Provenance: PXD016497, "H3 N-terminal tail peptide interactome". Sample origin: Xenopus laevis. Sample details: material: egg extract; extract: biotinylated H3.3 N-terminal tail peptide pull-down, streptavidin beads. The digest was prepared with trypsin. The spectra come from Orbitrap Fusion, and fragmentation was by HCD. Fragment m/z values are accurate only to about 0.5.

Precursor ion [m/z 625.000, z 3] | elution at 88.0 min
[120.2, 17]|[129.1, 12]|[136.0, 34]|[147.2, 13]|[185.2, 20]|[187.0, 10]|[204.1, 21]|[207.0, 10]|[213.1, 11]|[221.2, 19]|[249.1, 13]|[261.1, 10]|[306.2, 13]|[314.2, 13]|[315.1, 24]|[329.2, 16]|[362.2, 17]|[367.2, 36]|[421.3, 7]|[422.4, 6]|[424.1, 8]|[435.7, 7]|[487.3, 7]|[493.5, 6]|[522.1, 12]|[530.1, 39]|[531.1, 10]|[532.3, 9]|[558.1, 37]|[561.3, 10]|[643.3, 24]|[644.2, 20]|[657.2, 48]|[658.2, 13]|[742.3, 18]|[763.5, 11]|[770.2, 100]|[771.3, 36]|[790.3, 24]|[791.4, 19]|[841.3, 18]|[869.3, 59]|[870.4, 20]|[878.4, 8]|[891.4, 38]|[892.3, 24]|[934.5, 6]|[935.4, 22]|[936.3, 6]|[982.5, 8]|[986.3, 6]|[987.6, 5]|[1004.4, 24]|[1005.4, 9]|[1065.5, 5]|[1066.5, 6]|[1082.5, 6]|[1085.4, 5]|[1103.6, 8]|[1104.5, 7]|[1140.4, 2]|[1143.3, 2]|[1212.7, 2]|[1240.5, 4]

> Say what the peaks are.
{"204.1": "y2 +GK", "367.2": "y3 +Y", "530.1": "y4 +Y", "643.3": "y5 +I", "790.3": "y6 +F", "891.4": "y7 +T", "1004.4": "y8 +L", "1103.6": "y9 +V", "558.1": "b5", "657.2": "b6 +V", "770.2": "b7 +L", "869.3": "b8 +V", "435.7": "b8 2+", "982.5": "b9 +L", "187.0": "y2-NH3", "1065.5": "b10-H2O", "1066.5": "b10-NH3", "742.3": "a7", "329.2": "b6 2+ or b3", "136.0": "imm(Y)", "531.1": "y4 M+1", "771.3": "b7 M+1", "870.4": "b8 M+1", "892.3": "y7 M+1", "1005.4": "y8 M+1", "1104.5": "y9 M+1"}

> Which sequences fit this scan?
  GDRNDVLVLTFIYYGK | very high, 99%

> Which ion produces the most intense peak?
That peak, m/z 770.2, is b7: the first 7 residues (GDRNDVL), charge 1+.

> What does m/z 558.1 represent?
That's b5 at m/z 558.1, in other words the first 5 residues (GDRND), charge 1+.